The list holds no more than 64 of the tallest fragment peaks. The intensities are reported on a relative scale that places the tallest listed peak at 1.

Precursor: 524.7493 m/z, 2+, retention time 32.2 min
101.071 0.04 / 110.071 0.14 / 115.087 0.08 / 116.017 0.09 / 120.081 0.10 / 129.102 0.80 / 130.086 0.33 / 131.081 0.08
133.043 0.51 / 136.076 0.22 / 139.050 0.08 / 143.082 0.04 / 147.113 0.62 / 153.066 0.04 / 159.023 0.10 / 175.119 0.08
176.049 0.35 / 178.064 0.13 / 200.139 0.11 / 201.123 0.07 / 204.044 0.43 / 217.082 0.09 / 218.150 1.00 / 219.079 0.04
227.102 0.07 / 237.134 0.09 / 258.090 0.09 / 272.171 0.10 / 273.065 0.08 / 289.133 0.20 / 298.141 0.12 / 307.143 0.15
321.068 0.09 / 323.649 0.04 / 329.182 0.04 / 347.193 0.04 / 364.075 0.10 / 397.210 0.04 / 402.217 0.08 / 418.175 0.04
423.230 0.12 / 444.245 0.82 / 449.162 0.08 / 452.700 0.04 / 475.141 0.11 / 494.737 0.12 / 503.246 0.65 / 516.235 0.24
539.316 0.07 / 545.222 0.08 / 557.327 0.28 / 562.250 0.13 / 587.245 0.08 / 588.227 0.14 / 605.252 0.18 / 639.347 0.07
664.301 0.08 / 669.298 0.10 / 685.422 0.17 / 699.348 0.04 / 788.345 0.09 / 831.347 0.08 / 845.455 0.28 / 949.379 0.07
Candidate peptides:
1. [+43.0058]-C[+57.0215]C[+57.0215]KLPEAK (probable, 90%)
PTMs: carbamylation on the N-terminus, carbamidomethylation on C1 and carbamidomethylation on C2
Intensity explained: 67%
Bond coverage: 7 of 7
Measured neutral mass: 1047.484 Da
Residues whose order the peaks leave open: none
Peak annotations: [(147.11, "y1"), (218.15, "y2"), (347.19, "y3"), (444.25, "y4"), (557.33, "y5"), (685.42, "y6"), (845.46, "y7"), (423.23, "y7 2+"), (204.04, "b1"), (364.08, "b2"), (605.25, "b4"), (831.35, "b6"), (129.10, "y1-H2O"), (130.09, "y1-NH3"), (200.14, "y2-H2O"), (201.12, "y2-NH3"), (329.18, "y3-H2O"), (539.32, "y5-H2O"), (475.14, "b3-NH3"), (587.25, "b4-H2O"), (588.23, "b4-NH3"), (176.05, "a1"), (516.24, "p-NH3 2+"), (227.10, "int. PE"), (289.13, "int. C[+57.0215]K"), (298.14, "int. PEA"), (402.22, "int. C[+57.0215]KL"), (133.04, "Imm-C(cam)")]

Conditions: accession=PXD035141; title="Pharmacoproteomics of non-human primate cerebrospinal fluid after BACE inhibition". This one is from Macaca mulatta. enzyme=trypsin. How were the spectra acquired? On Q Exactive, using HCD.